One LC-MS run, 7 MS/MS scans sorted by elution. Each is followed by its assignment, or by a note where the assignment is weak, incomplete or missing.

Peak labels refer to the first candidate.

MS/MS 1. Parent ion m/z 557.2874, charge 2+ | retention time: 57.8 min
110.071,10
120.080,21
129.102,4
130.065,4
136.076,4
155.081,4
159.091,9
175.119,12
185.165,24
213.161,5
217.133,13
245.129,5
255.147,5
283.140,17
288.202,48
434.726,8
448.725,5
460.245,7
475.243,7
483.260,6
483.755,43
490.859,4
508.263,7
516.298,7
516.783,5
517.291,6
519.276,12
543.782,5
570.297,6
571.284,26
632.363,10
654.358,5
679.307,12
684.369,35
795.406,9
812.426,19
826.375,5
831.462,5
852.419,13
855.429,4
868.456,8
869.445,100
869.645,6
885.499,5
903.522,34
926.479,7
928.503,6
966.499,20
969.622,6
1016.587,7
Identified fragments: 869.45 y8, 288.20 y2, 483.76 y9^2+, 684.37 y6, 571.28 y5, 120.08 immonium F, 966.50 y9, 812.43 y7, 283.14 int(PGQ), 217.13 a2, 852.42 y8-NH3, 175.12 y1, 795.41 y7-NH3, 475.24 y9-NH3^2+, 245.13 b2, 826.38 b8, 155.08 int(PG)
Shortlist:
1. FPGQLN(-nh3)ADLR [0.70]

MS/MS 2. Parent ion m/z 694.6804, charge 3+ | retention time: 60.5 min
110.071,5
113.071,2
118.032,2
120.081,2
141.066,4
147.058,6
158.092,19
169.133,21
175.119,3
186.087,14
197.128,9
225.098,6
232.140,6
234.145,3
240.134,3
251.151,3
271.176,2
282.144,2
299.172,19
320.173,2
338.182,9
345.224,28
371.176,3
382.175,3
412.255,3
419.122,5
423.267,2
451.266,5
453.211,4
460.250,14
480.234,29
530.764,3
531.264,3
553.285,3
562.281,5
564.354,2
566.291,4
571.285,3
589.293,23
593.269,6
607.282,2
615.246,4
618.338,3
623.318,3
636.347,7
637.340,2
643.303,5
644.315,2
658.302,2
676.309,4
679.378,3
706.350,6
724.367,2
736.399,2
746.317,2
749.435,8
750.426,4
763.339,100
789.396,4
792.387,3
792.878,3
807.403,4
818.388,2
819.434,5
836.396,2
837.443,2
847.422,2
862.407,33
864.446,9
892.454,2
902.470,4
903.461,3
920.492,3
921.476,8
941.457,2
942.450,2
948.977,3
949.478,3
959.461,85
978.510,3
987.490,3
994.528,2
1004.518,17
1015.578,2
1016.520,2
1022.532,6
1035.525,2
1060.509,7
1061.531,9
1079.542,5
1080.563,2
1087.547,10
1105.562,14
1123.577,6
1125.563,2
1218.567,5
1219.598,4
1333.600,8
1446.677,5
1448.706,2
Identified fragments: 763.34 y6, 959.46 y8, 862.41 y7, 480.23 y8^2+, 345.22 y3, 589.29 y5, 169.13 int(PV-CO), 158.09 a2, 299.17 b3, 1004.52 b10-H2O, 460.25 y4, 1105.56 b11-H2O, 186.09 b2, 338.18 int(ISH), 197.13 int(PV), 1333.60 y12, 749.44 b7, 921.48 b9, 636.35 b6, 1060.51 y9, 1123.58 b11, 1022.53 b10, 232.14 y2, 225.10 int(SH), 451.27 int(LISH), 110.07 immonium H, 1446.68 y13, 419.12 int(C(pam)ED), 1218.57 y11, 615.25 int(PVC(pam)ED), 453.21 int(SHLD), 949.48 y17^2+ M+1, 175.12 y1, 371.18 int(PVC(pam)), 553.29 b11-H2O^2+, 571.29 y5-H2O, 903.46 b9-H2O, 531.26 y9^2+ M+1, 382.18 y6^2+, 618.34 b6-H2O, 530.76 y9^2+, 412.26 b4, 948.98 y17^2+, 251.15 int(HL), 282.14 b3-NH3, 746.32 y6-NH3, 847.42 b8-NH3, 994.53 a10, 271.18 a3, 941.46 y8-H2O, 320.17 int(ISH-H2O), 658.30 y12-H2O^2+
Shortlist:
1. NALISHLDGTTPVC(pam)EDIGR [0.90]

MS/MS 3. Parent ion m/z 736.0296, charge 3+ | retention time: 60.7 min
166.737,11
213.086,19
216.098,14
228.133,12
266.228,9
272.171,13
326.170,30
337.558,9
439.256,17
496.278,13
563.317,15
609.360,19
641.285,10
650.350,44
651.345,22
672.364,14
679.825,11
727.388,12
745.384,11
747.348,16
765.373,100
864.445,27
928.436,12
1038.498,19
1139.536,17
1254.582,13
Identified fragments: 765.37 y7, 650.35 y6, 326.17 int(PDL), 864.45 y8, 1038.50 y9, 213.09 int(PD), 609.36 b6, 439.26 int(PDLI), 1139.54 y10, 563.32 y5, 216.10 int(SQ), 1254.58 y11, 496.28 b5
Shortlist:
1. VAPDLISQQDTC(pam)VDSTSSLR [0.40]

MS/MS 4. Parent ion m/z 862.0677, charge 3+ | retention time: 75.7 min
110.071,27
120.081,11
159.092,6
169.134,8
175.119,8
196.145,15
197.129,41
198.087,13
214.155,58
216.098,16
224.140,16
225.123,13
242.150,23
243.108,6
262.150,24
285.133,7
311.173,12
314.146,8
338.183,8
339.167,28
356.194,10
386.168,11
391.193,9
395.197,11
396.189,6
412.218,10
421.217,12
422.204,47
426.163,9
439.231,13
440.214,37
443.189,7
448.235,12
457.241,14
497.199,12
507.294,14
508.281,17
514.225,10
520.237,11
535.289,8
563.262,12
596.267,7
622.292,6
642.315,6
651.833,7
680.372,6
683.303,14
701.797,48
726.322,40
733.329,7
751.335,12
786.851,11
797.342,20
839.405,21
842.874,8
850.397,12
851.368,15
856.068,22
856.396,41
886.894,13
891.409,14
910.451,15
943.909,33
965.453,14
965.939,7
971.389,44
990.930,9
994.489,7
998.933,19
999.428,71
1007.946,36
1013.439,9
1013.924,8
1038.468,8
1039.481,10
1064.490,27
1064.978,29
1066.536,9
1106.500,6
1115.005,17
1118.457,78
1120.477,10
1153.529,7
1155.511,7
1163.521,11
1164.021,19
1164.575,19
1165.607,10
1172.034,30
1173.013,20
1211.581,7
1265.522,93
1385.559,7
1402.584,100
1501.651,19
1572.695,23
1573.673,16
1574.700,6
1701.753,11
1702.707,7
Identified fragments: 1402.58 y10, 1265.52 y9, 1118.46 y8, 999.43 y16-NH3^2+, 214.16 a2, 701.80 y10^2+, 971.39 y7, 856.40 precursor-NH3^3+, 440.21 b4-NH3, 1007.95 y16^2+, 943.91 y15^2+, 1172.03 y19^2+, 339.17 b3-NH3, 110.07 immonium H, 1064.49 y17^2+, 262.15 y2, 1572.70 y12, 242.15 b2, 856.07 precursor-H2O^3+, 797.34 y6, 1501.65 y11, 998.93 y16-H2O^2+, 1164.02 y19-NH3^2+ M+1, 1115.01 y18^2+, 216.10 int(NT), 224.14 b2-H2O, 851.37 y13^2+, 457.24 b4, 683.30 y5, 225.12 b2-NH3, 886.89 y14^2+, 198.09 int(NT-H2O), 439.23 b4-H2O, 751.34 y11^2+, 120.08 immonium F, 786.85 y12^2+, 1701.75 y13, 520.24 y4, 1163.52 y19-NH3^2+, 386.17 int(NAEA), 356.19 b3, 391.19 y3, 338.18 b3-H2O, 175.12 y1, 314.15 int(QNA), 443.19 int(QNAE), 994.49 b9-H2O, 651.83 b12-NH3^2+, 285.13 int(HF), 1385.56 y10-NH3, 1153.53 b19-NH3^2+, 243.11 int(QN), 680.37 b6-H2O, 1106.50 y18-NH3^2+
Shortlist:
1. QLNTIQNAEAVHFFC(pam)NYEESR [0.90]

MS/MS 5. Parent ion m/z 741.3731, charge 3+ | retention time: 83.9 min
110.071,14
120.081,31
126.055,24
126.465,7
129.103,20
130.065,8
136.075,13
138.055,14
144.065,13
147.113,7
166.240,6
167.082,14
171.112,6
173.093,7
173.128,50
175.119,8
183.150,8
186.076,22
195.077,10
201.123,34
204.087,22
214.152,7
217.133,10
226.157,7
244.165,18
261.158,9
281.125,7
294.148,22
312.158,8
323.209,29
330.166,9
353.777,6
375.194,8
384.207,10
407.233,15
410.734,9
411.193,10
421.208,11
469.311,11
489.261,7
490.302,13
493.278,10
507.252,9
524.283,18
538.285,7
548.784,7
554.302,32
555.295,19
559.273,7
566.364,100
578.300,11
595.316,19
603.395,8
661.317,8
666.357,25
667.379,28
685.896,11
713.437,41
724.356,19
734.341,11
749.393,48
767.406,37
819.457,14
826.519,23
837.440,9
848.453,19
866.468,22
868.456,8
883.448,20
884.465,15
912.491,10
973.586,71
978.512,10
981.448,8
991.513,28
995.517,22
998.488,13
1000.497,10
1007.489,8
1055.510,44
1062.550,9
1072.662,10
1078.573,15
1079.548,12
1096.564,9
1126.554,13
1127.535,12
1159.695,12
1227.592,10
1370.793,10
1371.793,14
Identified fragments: 749.39 b8-H2O, 1055.51 y9, 767.41 b8, 554.30 y4, 120.08 immonium F, 991.51 y9-CH4SO, 667.38 y5, 666.36 b7, 866.47 b9, 294.15 y2, 995.52 b10, 129.10 y1-H2O, 595.32 b6, 524.28 b5, 407.23 y3, 819.46 y7-CH4SO, 1126.55 y10, 998.49 y8, 490.30 y4-CH4SO, 1079.55 b11-NH3, 578.30 b6-NH3, 384.21 b8^2+, 1227.59 y11, 1096.56 b11, 507.25 b5-NH3, 330.17 int(TVE), 1062.55 y10-CH4SO, 312.16 int(TVE-H2O), 661.32 b14-H2O^2+, 548.78 b11^2+, 489.26 b10-H2O^2+, 147.11 y1
Shortlist:
1. KN(-nh3)GQLAATVETAGDSELFLM(ox)K [0.50]
2. KNGQ(-nh3)LAATVETAGDSELFLM(ox)K [0.25]

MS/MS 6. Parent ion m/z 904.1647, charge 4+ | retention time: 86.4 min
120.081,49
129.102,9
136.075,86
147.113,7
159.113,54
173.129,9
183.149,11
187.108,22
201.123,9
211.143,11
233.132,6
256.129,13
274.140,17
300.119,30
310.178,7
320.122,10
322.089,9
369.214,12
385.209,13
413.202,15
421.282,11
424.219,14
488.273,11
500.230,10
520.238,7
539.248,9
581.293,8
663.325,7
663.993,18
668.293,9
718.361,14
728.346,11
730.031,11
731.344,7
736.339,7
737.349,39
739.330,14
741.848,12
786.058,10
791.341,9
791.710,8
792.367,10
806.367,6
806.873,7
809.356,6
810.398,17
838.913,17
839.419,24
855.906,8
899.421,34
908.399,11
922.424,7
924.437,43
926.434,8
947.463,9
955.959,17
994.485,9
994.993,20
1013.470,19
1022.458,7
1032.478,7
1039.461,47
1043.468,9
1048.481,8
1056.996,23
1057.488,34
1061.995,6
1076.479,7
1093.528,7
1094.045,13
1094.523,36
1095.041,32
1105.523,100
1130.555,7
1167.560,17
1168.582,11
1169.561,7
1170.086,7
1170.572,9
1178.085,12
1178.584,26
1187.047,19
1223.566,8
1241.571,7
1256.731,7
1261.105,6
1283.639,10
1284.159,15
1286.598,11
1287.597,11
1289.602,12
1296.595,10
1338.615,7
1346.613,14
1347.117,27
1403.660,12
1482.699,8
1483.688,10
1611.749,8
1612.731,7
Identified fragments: 136.08 immonium Y, 159.11 a2, 120.08 immonium F, 924.44 y8, 300.12 int(PSD), 187.11 b2, 274.14 b3, 413.20 int(PSDI), 739.33 y6, 424.22 y3, 256.13 b3-H2O, 369.21 b4-H2O, 1287.60 y22-H2O^2+, 488.27 b5, 1296.60 y22^2+, 1483.69 y25^2+, 668.29 y5, 539.25 y4, 129.10 y1-H2O, 1076.48 y27^3+, 1022.46 b9, 310.18 y2, 731.34 b7-CH4SO, 147.11 y1
Shortlist:
1. SVSLTC(cam)M(ox)INGFYPSDISVEW(ox)EKNGKAEDNYK [0.35]

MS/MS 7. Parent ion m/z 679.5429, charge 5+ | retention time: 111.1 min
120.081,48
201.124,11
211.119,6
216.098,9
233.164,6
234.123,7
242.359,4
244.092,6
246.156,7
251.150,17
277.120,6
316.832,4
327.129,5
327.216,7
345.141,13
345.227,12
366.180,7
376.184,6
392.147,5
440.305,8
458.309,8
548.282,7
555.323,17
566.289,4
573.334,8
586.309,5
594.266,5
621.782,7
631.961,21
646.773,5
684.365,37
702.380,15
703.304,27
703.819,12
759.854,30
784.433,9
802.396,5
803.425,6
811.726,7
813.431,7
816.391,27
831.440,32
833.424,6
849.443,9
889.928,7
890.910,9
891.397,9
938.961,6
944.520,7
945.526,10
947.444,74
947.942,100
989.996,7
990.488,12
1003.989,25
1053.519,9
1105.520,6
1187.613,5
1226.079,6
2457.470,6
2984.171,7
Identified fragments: no ion series assigned
Shortlist: unidentified

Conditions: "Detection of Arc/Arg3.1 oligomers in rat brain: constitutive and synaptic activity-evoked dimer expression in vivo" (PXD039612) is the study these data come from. The sample comes from Rattus norvegicus. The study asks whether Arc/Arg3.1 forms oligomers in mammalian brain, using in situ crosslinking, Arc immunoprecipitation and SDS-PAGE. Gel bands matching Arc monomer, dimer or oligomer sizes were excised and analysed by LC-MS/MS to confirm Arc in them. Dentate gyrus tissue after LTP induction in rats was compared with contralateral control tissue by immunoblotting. DSG-crosslinked tissue lysates immunoprecipitated (anti-Arc antibody or nanobody), SDS-PAGE, Coomassie-stained bands excised, in-gel trypsin digest; nanoLC C18 with Exploris 480, FAIMS (CV -45/-65 V), DDA. Digestion enzyme: trypsin. Mass spectrometer: Orbitrap Exploris 480. Fragmentation method: HCD.